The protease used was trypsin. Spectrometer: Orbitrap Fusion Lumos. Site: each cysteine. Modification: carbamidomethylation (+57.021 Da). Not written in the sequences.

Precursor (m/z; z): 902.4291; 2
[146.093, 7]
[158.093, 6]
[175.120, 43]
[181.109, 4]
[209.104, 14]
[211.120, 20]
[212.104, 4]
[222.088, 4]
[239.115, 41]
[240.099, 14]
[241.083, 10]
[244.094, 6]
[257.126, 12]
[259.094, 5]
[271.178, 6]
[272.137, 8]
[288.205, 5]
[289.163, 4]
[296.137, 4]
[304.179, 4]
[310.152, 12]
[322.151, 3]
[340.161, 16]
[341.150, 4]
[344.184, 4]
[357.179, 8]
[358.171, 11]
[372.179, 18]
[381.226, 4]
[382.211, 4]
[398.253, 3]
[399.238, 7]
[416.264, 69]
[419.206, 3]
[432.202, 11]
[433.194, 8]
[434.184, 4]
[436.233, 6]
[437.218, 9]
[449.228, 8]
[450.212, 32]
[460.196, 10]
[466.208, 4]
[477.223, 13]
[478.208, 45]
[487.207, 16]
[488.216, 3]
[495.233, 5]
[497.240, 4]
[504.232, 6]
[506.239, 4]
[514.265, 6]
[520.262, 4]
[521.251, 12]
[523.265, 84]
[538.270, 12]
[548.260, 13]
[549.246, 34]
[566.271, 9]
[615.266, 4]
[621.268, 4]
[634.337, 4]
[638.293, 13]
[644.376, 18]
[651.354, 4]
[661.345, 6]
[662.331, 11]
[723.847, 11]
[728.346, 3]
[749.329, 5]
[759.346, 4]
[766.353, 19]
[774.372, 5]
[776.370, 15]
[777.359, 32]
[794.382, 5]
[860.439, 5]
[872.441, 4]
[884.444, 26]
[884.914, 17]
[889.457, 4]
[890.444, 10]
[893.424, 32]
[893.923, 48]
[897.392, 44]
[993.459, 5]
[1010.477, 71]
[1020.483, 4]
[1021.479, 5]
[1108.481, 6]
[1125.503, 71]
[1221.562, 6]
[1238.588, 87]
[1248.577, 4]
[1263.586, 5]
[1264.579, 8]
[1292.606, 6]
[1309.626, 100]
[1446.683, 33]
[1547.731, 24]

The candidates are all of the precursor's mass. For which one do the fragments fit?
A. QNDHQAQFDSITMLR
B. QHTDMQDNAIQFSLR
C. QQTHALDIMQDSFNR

Answer: C (QQTHALDIMQDSFNR). Matched b and y ions by option: 2 for A, 2 for B and 20 for C.

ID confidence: 0.99
Annotated peaks: 175.120 = y1 | 289.163 = y2 | 436.233 = y3 | 523.265 = y4 | 638.293 = y5 | 766.353 = y6 | 897.392 = y7 | 1010.477 = y8 | 1125.503 = y9 | 1238.588 = y10 | 1309.626 = y11 | 1446.683 = y12 | 723.847 = y12 2+ | 1547.731 = y13 | 774.372 = y13 2+ | 257.126 = b2 | 358.171 = b3 | 495.233 = b4 | 566.271 = b5 | 794.382 = b7 | 158.093 = y1-NH3 | 272.137 = y2-NH3 | 419.206 = y3-NH3 | 506.239 = y4-NH3 | 621.268 = y5-NH3 | 749.329 = y6-NH3 | 993.459 = y8-NH3 | 1108.481 = y9-NH3 | 1221.562 = y10-NH3 | 1292.606 = y11-NH3 | 239.115 = b2-H2O | 240.099 = b2-NH3 | 340.161 = b3-H2O | 341.150 = b3-NH3 | 477.223 = b4-H2O | 478.208 = b4-NH3 | 548.260 = b5-H2O | 549.246 = b5-NH3 | 661.345 = b6-H2O | 662.331 = b6-NH3 | 776.370 = b7-H2O | 777.359 = b7-NH3 | 889.457 = b8-H2O | 890.444 = b8-NH3 | 1021.479 = b9-NH3 | 1263.586 = b11-H2O | 1264.579 = b11-NH3 | 893.424 = prec-H2O 2+ | 893.923 = prec-NH3 2+ | 181.109 = HA-CO internal | 209.104 = HA internal | 244.094 = QD internal | 310.152 = THA internal | 437.218 = HALD internal | 488.216 = DIMQ internal